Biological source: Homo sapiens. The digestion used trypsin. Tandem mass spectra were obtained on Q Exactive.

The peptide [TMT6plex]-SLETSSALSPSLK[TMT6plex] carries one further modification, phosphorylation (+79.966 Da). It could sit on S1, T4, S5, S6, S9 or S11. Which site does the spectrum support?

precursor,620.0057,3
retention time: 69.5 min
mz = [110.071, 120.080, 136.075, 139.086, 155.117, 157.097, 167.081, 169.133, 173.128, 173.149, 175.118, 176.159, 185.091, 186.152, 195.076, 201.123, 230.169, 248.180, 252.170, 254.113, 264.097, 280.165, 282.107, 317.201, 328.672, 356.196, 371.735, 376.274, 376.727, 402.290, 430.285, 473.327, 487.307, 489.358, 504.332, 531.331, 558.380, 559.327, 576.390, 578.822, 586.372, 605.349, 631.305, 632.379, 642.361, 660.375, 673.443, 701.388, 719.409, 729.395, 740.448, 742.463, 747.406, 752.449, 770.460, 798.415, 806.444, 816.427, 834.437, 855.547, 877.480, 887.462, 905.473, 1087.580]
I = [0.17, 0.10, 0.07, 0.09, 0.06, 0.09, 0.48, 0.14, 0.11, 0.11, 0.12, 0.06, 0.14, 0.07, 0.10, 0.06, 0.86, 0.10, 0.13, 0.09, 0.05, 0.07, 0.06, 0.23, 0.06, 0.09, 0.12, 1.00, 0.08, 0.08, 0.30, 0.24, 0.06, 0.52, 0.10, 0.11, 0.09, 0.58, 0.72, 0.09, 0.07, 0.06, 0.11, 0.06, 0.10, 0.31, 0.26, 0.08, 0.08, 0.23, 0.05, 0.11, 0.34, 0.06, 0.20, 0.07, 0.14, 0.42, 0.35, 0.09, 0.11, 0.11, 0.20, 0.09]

With the modification at S9, the peptide reads [TMT6plex]-SLETSSALS[Phospho]PSLK[TMT6plex]. The site that agrees with y3 at 576.390 and y4 at 673.443 is S9 and not S11. On the basis of b6 at 834.437 and b7 at 905.473, the site that fits is S9, not S6. Take b5 at 747.406, b6 at 834.437 and b7 at 905.473: this evidence fits S9 and not S5.

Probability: 99%
What each peak is: 376.274 y1; 489.358 y2; 576.390 y3; 673.443 y4; 317.201 b1; 430.285 b2; 559.327 b3; 660.375 b4; 747.406 b5; 834.437 b6; 905.473 b7; 558.380 y3-H2O; 742.463 y5-H3PO4; 371.735 y5-H3PO4^2; 855.547 y6-H3PO4; 642.361 b4-H2O; 729.395 b5-H2O; 816.427 b6-H2O; 887.462 b7-H2O; 1087.580 b9-H3PO4; 402.290 a2; 531.331 a3; 632.379 a4; 719.409 a5; 806.444 a6; 877.480 a7; 157.097 int PS-CO; 167.081 int PS-H2O; 173.128 int SL-CO; 185.091 int PS; 201.123 int SL; 230.169 cleaved tag